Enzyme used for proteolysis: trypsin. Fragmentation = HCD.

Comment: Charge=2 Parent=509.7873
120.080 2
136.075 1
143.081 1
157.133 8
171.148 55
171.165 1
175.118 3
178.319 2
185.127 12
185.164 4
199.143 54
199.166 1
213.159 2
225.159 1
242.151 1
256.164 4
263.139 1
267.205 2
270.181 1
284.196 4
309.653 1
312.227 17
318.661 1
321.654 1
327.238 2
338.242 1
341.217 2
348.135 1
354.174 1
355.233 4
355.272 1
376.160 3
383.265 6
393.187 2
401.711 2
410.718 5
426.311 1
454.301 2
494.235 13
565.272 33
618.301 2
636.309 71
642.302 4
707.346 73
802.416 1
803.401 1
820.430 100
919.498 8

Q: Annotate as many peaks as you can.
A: 175.118 = y1 +R, 393.187 = y2 +W(+31.99), 494.235 = y3 +T, 565.272 = y4 +A, 636.309 = y5 +A, 318.661 = y5 2+, 707.346 = y6 +A, 354.174 = y6 2+, 820.430 = y7 +L, 410.718 = y7 2+, 919.498 = y8 +V, 199.143 = b2 +VV, 312.227 = b3 +L, 383.265 = b4 +A, 454.301 = b5 +A, 376.160 = y2-NH3, 618.301 = y5-H2O, 309.653 = y5-H2O 2+, 802.416 = y7-H2O, 803.401 = y7-NH3, 401.711 = y7-H2O 2+, 171.148 = a2, 355.272 = a4, 143.081 = int. AA, 157.133 = int. LA-CO, 185.127 = int. LA, 185.164 = int. VL-CO, 213.159 = int. VL, 256.164 = int. LAA, 284.196 = int. VLA, 355.233 = int. VLAA

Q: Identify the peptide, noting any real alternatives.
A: VVLAAATW(+31.99)R
Estimated confidence: probable, 90%

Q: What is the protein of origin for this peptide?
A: Elongation factor 3 (Rt10032_c08g3424, A0A511KGA9, Rhodotorula toruloides), residues 930 to 938; the same sequence is also encoded elsewhere (other genes: 2).

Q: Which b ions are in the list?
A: b2, b3, b4 and b5.